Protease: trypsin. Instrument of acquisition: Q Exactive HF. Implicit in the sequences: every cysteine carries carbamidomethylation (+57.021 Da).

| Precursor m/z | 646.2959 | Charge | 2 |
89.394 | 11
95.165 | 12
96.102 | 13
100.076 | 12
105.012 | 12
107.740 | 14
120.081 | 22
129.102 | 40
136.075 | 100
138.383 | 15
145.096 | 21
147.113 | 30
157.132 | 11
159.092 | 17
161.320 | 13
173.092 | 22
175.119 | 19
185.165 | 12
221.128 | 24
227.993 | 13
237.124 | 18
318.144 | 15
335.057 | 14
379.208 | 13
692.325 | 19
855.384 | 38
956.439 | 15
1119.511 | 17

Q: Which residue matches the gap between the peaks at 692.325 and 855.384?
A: Between the peaks lies a gap of 163.059, matching tyrosine (Y), for which the residue mass is 163.063.

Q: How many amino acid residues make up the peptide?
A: 11 residues long.

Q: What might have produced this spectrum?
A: ATYTYADEVMK
P(correct): 99%

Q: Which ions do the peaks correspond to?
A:
- y1, 147.113
- y6, 692.325
- y7, 855.384
- y8, 956.439
- y9, 1119.511
- b2, 173.092
- y1-H2O, 129.102
- b3-H2O, 318.144
- a2, 145.096
- imm. Y, 136.075